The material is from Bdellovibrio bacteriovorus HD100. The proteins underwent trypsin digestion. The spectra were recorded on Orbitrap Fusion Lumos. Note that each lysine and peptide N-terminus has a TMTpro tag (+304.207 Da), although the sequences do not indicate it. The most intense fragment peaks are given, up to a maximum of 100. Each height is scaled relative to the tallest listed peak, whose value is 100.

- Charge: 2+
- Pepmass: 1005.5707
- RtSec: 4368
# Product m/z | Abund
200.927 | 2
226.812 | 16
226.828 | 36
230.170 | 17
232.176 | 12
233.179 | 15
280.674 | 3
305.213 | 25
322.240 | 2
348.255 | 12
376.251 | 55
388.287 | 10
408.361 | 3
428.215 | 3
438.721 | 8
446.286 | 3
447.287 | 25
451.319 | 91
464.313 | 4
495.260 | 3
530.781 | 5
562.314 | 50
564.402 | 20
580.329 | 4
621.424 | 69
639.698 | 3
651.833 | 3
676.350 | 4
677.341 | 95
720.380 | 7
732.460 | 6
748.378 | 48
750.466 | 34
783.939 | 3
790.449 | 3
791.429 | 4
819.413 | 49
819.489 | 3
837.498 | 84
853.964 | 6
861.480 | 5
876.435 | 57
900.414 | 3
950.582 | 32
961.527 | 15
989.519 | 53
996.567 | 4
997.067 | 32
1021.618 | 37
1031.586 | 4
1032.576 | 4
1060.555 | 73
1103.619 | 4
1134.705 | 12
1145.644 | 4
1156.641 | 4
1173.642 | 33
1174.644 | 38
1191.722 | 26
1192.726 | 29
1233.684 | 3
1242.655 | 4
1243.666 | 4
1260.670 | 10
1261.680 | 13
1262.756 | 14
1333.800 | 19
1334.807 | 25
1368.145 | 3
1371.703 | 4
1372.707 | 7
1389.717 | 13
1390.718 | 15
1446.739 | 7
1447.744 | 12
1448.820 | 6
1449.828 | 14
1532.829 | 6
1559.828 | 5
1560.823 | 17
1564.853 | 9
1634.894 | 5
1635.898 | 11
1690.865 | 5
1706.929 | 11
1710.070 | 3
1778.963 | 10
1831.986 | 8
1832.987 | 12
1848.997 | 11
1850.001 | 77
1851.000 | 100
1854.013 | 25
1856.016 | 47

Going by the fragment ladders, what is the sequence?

The 2+ precursor ion, m/z 1005.5707, has neutral mass 2009.127 Da.

y series from the C-terminal end, starting value H2O + H+ (19.018):
y1 451.319: +432.301 = K(+304.21)
y2 564.402: +113.083 = L/I
y3 621.424: +57.022 = G
y4 750.466: +129.042 = E
y5 837.498: +87.032 = S
y6 950.582: +113.084 = L/I
y7 1021.618: +71.036 = A
y8 1134.705: +113.087 = L/I
y9 1191.722: +57.017 = G
y10 1262.756: +71.034 = A
y11 1333.800: +71.044 = A
y12 1448.820: +115.020 = D
y? 1634.894: +186.074 = a gap, perhaps W, or A + D, or E + G
What remains between the final y ion and the whole peptide (MH+)? 375.24 = A with the terminal +304.21

For the b series, read from the N-terminus and start from a proton (1.007):
b1 376.251: +375.244 = A with the terminal +304.21
b2 447.287: +71.036 = A
b3 562.314: +115.027 = D
b4 677.341: +115.027 = D
b5 748.378: +71.037 = A
b6 819.413: +71.035 = A
b7 876.435: +57.022 = G
b8 989.519: +113.084 = L/I
b9 1060.555: +71.036 = A
b10 1173.642: +113.087 = L/I
b11 1260.670: +87.028 = S
b12 1389.717: +129.047 = E
b13 1446.739: +57.022 = G
b14 1559.828: +113.089 = L/I
Between the last b ion and the whole peptide (MH+ - H2O): 432.30 = K(+304.21)

Matched peptide: AADDAAGLAISEGLK. Calculated mass: 2009.129 Da. Caveat: nothing in these steps tells L from I.

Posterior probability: 0.99
Labelled peaks:
b4	677.341
y1	451.319
y5	837.498
b9	1060.555
y3	621.424
b7	876.435
b1	376.251
b8	989.519
b3	562.314
b6	819.413
b5	748.378
b10+i	1174.644
y7	1021.618
y4	750.466
b10	1173.642
y6	950.582
y9+i	1192.726
y9	1191.722
tag ion	305.213
b2	447.287
y11+i	1334.807
y2	564.402
y11	1333.800
a8	961.527
b12+i	1390.718
y10	1262.756
b12	1389.717
b11+i	1261.680
a1	348.255
y8	1134.705
b11	1260.670
b13	1446.739
a5	720.380
y12	1448.820
y4-H2O	732.460
b14	1559.828
y14	1634.894
a10	1145.644
b11-H2O+i	1243.666
precursor-H2O^2	996.567
b11-H2O	1242.655
b12-H2O	1371.703
y5-H2O	819.489